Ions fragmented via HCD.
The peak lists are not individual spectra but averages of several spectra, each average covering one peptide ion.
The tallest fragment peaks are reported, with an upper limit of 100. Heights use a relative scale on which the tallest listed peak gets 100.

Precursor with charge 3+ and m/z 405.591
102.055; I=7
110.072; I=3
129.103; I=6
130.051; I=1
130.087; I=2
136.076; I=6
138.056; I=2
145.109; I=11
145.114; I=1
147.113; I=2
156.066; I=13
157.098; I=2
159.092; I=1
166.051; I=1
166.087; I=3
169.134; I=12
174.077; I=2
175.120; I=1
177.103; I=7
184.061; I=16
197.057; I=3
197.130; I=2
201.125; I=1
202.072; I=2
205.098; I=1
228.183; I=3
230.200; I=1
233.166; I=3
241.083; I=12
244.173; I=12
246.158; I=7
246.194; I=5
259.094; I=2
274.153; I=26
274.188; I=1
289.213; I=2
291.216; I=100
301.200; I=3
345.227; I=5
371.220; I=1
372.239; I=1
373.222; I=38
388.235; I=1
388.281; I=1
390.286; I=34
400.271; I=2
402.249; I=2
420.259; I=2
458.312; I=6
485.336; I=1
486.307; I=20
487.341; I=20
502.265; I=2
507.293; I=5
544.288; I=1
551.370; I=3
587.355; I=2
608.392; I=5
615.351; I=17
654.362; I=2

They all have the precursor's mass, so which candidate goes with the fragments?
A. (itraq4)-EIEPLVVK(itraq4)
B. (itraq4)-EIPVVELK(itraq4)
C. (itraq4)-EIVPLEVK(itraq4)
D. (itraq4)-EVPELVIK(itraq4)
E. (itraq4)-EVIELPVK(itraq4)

E
Matched b and y fragment ions: 3 for A, 2 for B, 4 for C, 3 for D and 8 for E.

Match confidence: 99%
Fragment ions:
  291.22 y1
  390.29 y2
  487.34 y3
  244.17 y3++
  274.15 b1
  373.22 b2
  486.31 b3
  615.35 b4
  274.19 y1-NH3
  246.16 a1
  345.23 a2
  458.31 a3
  587.36 a4
  169.13 internal PV-CO
  197.13 internal PV
  102.06 imm(E)
  145.11 whole tag